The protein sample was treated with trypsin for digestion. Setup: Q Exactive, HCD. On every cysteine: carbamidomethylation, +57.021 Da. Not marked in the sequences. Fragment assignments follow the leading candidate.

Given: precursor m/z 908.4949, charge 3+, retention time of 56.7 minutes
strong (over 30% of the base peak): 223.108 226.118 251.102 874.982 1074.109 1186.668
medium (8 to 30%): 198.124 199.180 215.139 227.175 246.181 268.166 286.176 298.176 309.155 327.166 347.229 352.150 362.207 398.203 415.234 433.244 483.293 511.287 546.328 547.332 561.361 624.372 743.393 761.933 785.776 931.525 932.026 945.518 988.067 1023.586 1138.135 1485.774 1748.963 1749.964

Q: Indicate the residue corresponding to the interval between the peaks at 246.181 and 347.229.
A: With a residue mass of 101.048, threonine (T) matches the gap of 101.048.

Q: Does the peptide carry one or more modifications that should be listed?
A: No, none.

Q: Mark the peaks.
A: y2+ +VK (246.18), y3+ +T (347.23), y5+ +TL (561.36), y13++ (761.93), y15+ +PE (1748.96), y15++ (874.98), y16++ +L (931.53), y17++ +L (988.07), y18++ +A (1023.59), y19++ +T (1074.11), y20++ +Q (1138.14), y21++ +P (1186.67), b2+ +SY (251.10), b3+ +T (352.15), a2+ (223.11), int. PQ-CO (198.12), int. LL-CO (199.18), int. TL (215.14), int. PQ (226.12), int. LL (227.18), int. TAL-H2O (268.17), int. TAL (286.18), int. TPQ-H2O (309.16), int. TPQ (327.17), int. PQTA (398.20), int. PQTAL (511.29), int. PQTALL (624.37), y16++ 13C (932.03), y15+ 13C (1749.96)

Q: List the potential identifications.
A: SYTPQTALLPEPDRFALYVTLTVK (99%)

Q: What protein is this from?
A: Dyp-type peroxidase (VSAL_I2360, B6EJR3), residues 2 to 25.